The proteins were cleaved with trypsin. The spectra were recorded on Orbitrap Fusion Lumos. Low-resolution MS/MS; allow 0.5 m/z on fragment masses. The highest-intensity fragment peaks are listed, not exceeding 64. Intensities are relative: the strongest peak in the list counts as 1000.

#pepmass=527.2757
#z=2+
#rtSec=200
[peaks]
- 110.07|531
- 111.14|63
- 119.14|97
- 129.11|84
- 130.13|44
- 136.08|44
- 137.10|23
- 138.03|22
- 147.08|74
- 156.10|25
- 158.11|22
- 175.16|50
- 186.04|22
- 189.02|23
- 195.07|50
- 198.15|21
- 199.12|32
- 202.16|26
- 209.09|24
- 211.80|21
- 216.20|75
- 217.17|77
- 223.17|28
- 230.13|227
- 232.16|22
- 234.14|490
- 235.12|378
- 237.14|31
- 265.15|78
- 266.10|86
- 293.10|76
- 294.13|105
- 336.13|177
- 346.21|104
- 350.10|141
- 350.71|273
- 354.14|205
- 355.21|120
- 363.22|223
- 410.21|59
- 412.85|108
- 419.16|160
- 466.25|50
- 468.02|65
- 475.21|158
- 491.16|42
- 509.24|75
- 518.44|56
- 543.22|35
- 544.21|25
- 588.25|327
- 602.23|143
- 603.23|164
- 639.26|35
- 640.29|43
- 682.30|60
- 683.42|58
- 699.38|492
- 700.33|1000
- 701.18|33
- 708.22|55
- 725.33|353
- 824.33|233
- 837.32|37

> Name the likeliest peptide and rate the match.
TQVHLEGNR
Certainty: almost certain, 99%

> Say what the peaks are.
| m/z | ion |
|---|---|
| 110.07 | imm(H) |
| 158.11 | y1-NH3 |
| 175.16 | y1 |
| 202.16 | a2 |
| 230.13 | b2 |
| 346.21 | y3 |
| 354.14 | y6-H2O++ |
| 363.22 | y6++ |
| 412.85 | y7++ |
| 466.25 | b4 |
| 475.21 | y4 |
| 588.25 | y5 |
| 725.33 | y6 |
| 824.33 | y7 |